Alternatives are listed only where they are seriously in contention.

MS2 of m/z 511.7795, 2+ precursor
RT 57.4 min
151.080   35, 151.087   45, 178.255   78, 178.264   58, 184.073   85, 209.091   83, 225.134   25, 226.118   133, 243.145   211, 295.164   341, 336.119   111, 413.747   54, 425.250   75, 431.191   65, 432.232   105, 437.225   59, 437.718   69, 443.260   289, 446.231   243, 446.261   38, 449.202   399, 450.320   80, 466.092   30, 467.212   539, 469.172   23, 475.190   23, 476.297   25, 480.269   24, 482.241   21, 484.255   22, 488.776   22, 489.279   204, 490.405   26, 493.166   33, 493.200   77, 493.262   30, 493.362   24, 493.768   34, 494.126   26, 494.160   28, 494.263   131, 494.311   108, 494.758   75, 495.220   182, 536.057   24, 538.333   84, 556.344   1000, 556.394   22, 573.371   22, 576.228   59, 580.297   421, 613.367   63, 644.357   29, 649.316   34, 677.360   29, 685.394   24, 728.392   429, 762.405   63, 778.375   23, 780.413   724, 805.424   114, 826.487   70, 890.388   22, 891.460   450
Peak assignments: 556.344 [b5]; 780.413 [y7]; 467.212 [y4]; 891.460 [b8]; 728.392 [b7]; 580.297 [y5]; 449.202 [y4-H2O]; 295.164 [y2]; 443.260 [b4]; 446.231 [b8(2+)]; 243.145 [b2]; 226.118 [b2-NH3]; 336.119 [internal GDY]; 538.333 [b5-H2O]; 425.250 [b4-H2O]; 437.718 [b8-NH3(2+)]; 762.405 [y7-H2O]; 613.367 [b6]; 437.225 [b8-H2O(2+)]; 225.134 [b2-H2O]
Best match: NKTVIGDYL (0.99)
Molecular formula: C46H75N11O15
Theoretical neutral mass: 1021.5444 Da
Bond coverage: 6 of 8
Organism: Homo sapiens
Precursor neutral mass: 1021.544 Da

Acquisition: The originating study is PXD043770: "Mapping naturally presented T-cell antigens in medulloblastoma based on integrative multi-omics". The sample under study is from Homo sapiens. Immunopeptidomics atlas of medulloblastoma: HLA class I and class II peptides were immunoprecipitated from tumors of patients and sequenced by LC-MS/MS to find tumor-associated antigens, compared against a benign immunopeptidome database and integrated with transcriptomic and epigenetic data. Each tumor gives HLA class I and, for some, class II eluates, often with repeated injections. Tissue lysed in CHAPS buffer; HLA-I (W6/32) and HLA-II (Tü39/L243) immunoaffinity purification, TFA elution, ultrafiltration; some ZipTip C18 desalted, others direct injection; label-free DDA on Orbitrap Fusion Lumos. Recorded for this sample: material: brain tumor tissue; clinical group: medulloblastoma; extract: HLA class I immunoprecipitation (W6/32). These peptides were analyzed without prior protease digestion. Fragmentation: CID; instrument: Orbitrap Fusion Lumos.